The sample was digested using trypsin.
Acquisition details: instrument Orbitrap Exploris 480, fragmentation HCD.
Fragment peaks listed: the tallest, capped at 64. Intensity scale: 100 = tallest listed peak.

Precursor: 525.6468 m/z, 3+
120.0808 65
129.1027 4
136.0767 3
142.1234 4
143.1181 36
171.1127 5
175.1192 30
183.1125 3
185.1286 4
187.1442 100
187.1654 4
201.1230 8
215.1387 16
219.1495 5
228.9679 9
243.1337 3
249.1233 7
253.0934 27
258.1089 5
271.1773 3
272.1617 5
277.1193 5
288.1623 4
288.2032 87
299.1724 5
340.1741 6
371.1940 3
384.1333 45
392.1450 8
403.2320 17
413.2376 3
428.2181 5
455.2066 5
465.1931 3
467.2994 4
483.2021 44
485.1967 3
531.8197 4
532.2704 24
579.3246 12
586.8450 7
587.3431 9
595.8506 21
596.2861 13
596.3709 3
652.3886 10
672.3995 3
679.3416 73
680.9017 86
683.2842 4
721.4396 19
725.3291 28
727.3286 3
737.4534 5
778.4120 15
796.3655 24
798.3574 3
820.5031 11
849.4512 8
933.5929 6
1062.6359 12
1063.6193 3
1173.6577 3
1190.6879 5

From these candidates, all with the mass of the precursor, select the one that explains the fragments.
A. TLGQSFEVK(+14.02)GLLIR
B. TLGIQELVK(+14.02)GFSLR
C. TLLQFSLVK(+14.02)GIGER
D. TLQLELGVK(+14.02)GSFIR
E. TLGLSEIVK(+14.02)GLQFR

B. Ion matches (b and y): 7 for A, 16 for B, 4 for C, 8 for D and 8 for E.

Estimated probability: 0.90
Ion assignments:
120.0808 → imm F
143.1181 → int. LG-28
171.1127 → int. LG
175.1192 → y1
183.1125 → int. SL-18
187.1442 → a2
201.1230 → int. SL
215.1387 → b2
243.1337 → int. EL
258.1089 → int. QE
271.1773 → y2-17
272.1617 → b3
288.2032 → y2
299.1724 → int. GIQ
371.1940 → int. IQE
428.2181 → int. GIQE
467.2994 → y8(2+)
531.8197 → y9(2+)
579.3246 → y5
586.8450 → y10-18(2+)
587.3431 → y10-17(2+)
595.8506 → y10(2+)
652.3886 → y11(2+)
672.3995 → y12-17(2+)
680.9017 → y12(2+)
721.4396 → y6
737.4534 → y13(2+)
820.5031 → y7
933.5929 → y8
1062.6359 → y9
1173.6577 → y10-17
1190.6879 → y10